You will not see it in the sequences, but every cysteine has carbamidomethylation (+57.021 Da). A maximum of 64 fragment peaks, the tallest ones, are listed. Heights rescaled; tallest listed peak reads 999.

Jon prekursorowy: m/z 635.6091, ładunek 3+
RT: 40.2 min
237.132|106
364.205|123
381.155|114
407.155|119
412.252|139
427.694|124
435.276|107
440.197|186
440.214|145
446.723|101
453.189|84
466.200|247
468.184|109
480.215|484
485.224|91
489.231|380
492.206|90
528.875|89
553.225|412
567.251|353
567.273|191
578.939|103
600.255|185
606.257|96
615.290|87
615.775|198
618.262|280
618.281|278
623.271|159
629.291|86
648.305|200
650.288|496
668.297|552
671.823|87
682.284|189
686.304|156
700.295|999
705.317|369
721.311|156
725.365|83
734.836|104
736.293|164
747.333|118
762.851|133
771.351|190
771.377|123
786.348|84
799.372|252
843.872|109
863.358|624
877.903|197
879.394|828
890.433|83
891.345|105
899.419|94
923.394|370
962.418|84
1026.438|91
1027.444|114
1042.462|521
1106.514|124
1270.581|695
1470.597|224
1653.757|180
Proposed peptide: DQHVSTPNYYFSGDM[Oxidation]K (99%)
Modifications: oxidation on M15
Monoisotopic mass: 1903.8047 Da
Backbone bonds with an ion: 9 of 15
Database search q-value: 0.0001
Source protein: Complement factor H like 4 isoform X1 (cfhl4, A0A9R0ANA8)
Residues the ladder does not order: D1-H3, P7-N8, G13-K16
Ion assignments:
m/z 700.30: y6
m/z 879.39: b8
m/z 863.36: y7
m/z 668.30: b6
m/z 1042.46: b9
m/z 650.29: b6-H2O
m/z 480.22: b4
m/z 553.23: y5
m/z 489.23: y5-CH4SO
m/z 567.25: b5
m/z 466.20: y4
m/z 682.28: y6-H2O
m/z 440.20: b8++
m/z 762.85: y13++
m/z 407.16: int. FSGD
m/z 747.33: b7-H2O
m/z 381.16: b3
m/z 1027.44: y8 isotope
m/z 237.13: int. HV
m/z 1026.44: y8
m/z 962.42: y8-CH4SO

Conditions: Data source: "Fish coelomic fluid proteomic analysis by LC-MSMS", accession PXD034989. The proteins had been digested by trypsin. Instrument = timsTOF Pro.